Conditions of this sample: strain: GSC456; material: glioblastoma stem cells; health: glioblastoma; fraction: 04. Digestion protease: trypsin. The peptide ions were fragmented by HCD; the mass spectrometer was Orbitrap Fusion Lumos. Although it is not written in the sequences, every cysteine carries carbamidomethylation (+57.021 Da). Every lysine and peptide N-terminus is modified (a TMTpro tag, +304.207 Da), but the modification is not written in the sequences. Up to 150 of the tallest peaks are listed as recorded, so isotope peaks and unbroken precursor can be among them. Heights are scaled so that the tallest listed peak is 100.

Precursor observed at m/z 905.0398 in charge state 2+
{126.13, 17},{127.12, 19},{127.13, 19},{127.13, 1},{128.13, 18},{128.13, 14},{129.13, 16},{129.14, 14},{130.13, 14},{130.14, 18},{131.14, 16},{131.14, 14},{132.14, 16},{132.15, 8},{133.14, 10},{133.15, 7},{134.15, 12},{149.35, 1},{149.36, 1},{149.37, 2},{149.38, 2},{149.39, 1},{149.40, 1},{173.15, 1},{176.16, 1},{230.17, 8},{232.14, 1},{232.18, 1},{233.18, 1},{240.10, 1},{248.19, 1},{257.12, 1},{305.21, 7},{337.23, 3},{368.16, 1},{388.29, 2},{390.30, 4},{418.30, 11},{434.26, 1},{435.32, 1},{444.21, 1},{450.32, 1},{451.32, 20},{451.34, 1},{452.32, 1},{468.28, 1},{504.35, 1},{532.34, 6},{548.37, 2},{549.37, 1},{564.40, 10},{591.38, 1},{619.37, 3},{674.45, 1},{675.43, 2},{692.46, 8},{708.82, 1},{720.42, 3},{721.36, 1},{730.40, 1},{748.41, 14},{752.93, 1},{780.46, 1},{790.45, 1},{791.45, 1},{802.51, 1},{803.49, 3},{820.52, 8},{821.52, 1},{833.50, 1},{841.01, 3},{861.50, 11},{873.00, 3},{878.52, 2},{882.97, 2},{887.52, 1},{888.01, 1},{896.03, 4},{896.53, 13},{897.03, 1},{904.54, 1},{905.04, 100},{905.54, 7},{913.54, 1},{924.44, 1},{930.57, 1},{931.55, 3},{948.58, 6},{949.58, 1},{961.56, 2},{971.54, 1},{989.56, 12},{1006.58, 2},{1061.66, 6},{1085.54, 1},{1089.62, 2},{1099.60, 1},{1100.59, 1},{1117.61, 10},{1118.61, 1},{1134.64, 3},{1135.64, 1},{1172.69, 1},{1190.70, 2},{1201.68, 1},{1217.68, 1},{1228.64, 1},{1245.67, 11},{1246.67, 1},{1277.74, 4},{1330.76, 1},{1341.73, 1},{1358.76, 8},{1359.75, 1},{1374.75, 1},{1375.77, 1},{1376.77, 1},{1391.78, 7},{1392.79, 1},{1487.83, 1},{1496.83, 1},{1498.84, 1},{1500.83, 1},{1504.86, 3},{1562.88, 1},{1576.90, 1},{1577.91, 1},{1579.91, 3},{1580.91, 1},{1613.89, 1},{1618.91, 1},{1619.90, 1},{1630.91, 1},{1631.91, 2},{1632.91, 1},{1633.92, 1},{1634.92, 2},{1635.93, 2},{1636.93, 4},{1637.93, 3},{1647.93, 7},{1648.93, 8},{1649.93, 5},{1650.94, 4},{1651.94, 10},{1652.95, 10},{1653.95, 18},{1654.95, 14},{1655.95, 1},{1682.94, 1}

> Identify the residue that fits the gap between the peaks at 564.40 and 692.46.
The spacing of 128.06 matches glutamine (Q), whose residue mass is 128.06.

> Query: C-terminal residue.
K = lysine.

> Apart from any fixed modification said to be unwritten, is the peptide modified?
Negative.

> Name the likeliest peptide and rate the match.
LNSELQQQLK [99%]

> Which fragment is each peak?
126.13 = reporter, 127.12 = reporter, 127.13 = reporter, 127.13 = reporter, 128.13 = reporter, 128.13 = reporter, 129.13 = reporter, 129.14 = reporter, 130.13 = reporter, 130.14 = reporter, 131.14 = reporter, 131.14 = reporter, 132.14 = reporter, 132.15 = reporter, 133.14 = reporter, 133.15 = reporter, 134.15 = reporter, 257.12 = int. QQ, 305.21 = intact tag, 390.30 = a1, 418.30 = b1, 444.21 = int. NSEL, 451.32 = y1, 452.32 = y1 13C, 504.35 = a2, 532.34 = b2, 564.40 = y2, 591.38 = a3, 619.37 = b3, 674.45 = y3-H2O, 675.43 = y3-NH3, 692.46 = y3, 720.42 = a4, 730.40 = b4-H2O, 748.41 = b4, 802.51 = y4-H2O, 803.49 = y4-NH3, 820.52 = y4, 821.52 = y4 13C, 833.50 = a5, 861.50 = b5, 896.03 = prec-H2O²⁺, 896.53 = prec-NH3²⁺, 897.03 = prec-NH3²⁺ 13C, 905.04 = prec²⁺, 905.54 = prec²⁺ 13C, 931.55 = y5-NH3, 948.58 = y5, 949.58 = y5 13C, 961.56 = a6, 971.54 = b6-H2O, 989.56 = b6, 1061.66 = y6, 1089.62 = a7, 1099.60 = b7-H2O, 1100.59 = b7-NH3, 1117.61 = b7, 1172.69 = y7-H2O, 1190.70 = y7, 1217.68 = a8, 1228.64 = b8-NH3, 1245.67 = b8, 1246.67 = b8 13C, 1277.74 = y8, 1330.76 = a9, 1341.73 = b9-NH3, 1358.76 = b9, 1359.75 = b9 13C, 1374.75 = y9-NH3, 1391.78 = y9, 1392.79 = y9 13C

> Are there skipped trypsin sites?
No, none.

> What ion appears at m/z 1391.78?
Peak m/z 1391.78 -> y9: the last 9 residues (NSELQQQLK), charge 1+.

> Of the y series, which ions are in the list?
y1, y2, y3, y4, y5, y6, y7, y8 and y9.